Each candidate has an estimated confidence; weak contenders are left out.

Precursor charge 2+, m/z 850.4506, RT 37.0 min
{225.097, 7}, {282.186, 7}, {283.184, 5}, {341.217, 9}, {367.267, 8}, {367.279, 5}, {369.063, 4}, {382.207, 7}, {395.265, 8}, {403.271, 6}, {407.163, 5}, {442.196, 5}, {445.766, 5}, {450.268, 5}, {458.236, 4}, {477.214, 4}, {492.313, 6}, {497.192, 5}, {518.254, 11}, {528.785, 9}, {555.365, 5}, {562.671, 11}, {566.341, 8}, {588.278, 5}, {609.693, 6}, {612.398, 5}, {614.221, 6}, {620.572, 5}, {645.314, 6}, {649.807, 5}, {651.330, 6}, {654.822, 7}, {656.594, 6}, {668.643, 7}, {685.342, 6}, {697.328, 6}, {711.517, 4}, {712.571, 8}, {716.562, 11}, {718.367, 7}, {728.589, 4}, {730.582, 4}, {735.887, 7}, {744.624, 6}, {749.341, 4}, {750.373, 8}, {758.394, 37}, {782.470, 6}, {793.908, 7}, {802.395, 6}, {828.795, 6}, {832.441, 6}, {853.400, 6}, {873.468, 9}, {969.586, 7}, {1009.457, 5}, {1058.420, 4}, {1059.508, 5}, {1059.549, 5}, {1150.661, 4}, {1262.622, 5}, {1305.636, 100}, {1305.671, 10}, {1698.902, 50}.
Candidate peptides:
#1 LAPIPAASNFTVDGQAK: 0.75
Marked peaks:
{225.097, 7} = ?, {282.186, 7} = b(3), {283.184, 5} = ?, {341.217, 9} = ?, {367.267, 8} = a(4), {367.279, 5} = ?, {369.063, 4} = ?, {382.207, 7} = ?, {395.265, 8} = b(4), {403.271, 6} = ?, {407.163, 5} = ?, {442.196, 5} = ?, {445.766, 5} = ?, {450.268, 5} = internal PIPAA, {458.236, 4} = ?, {477.214, 4} = ?, {492.313, 6} = b(5), {497.192, 5} = ?, {518.254, 11} = y(5), {528.785, 9} = ?, {555.365, 5} = ?, {562.671, 11} = ?, {566.341, 8} = ?, {588.278, 5} = internal PAASNF, {609.693, 6} = ?, {612.398, 5} = ?, {614.221, 6} = ?, {620.572, 5} = ?, {645.314, 6} = ?, {649.807, 5} = ?, {651.330, 6} = ?, {654.822, 7} = ?, {656.594, 6} = ?, {668.643, 7} = ?, {685.342, 6} = ?, {697.328, 6} = ?, {711.517, 4} = ?, {712.571, 8} = ?, {716.562, 11} = ?, {718.367, 7} = y(7), {728.589, 4} = ?, {730.582, 4} = ?, {735.887, 7} = ?, {744.624, 6} = ?, {749.341, 4} = ?, {750.373, 8} = ?, {758.394, 37} = y(15) 2+, {782.470, 6} = ?, {793.908, 7} = y(16) 2+, {802.395, 6} = ?, {828.795, 6} = ?, {832.441, 6} = ?, {853.400, 6} = ?, {873.468, 9} = ?, {969.586, 7} = ?, {1009.457, 5} = ?, {1058.420, 4} = ?, {1059.508, 5} = ?, {1059.549, 5} = ?, {1150.661, 4} = ?, {1262.622, 5} = ?, {1305.636, 100} = y(13), {1305.671, 10} = ?, {1698.902, 50} = ?.

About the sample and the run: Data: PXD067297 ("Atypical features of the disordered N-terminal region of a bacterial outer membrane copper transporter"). Derived from Caulobacter vibrioides NA1000. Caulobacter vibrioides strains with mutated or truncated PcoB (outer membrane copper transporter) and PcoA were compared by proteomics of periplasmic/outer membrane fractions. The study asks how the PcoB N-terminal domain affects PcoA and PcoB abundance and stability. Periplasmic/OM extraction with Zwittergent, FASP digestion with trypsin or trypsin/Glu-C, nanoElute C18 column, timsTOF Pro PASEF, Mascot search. Proteins were digested with trypsin. The experiment used timsTOF Pro as its mass spectrometer.